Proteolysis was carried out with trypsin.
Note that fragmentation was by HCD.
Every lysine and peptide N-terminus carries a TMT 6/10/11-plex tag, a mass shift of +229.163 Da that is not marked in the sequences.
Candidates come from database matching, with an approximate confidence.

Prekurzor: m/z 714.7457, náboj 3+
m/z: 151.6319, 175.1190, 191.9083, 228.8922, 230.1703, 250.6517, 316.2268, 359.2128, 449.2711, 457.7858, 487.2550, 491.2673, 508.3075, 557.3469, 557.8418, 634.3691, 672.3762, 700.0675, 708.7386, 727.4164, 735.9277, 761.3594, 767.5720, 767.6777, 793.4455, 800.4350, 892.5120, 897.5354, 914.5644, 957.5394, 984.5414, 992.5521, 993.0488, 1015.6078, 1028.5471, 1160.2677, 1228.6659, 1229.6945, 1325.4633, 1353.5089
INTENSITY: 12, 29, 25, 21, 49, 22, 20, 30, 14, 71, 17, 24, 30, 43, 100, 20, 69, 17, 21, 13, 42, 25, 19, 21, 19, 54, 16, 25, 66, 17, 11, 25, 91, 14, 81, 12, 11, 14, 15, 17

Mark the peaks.
y1+ +R (175.12); y3++ +VK (316.23); y6+ +PGE (914.56); y6++ (457.79); y7+ +T (1015.61); y7++ (508.31); y8++ +V (557.84); y9+ +D (1229.69); y11++ +QL (735.93); y12++ +D (793.45); y14++ +VV (892.51); b1+ +E (359.21); b3+ +VV (557.35); b4+ +D (672.38); b5+ +Q (800.44); b7+ +LD (1028.55); b9+ +VT (1228.67); y6-NH3+ (897.54); y6-NH3++ (449.27); y11-NH3++ (727.42); p-H2O+++ (708.74); whole tag (230.17)

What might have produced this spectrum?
{"EVVDQLDVTPGEVKR": 0.99}

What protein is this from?
PTS system sucrose-specific EIIBCA component (BWR10_02710, A0AAC9Q463), residues 130 to 144 (other genes whose proteins hold it: 3).

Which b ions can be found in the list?
b1, b3, b4, b5, b7 and b9.

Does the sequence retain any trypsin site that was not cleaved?
1 skipped, after K14.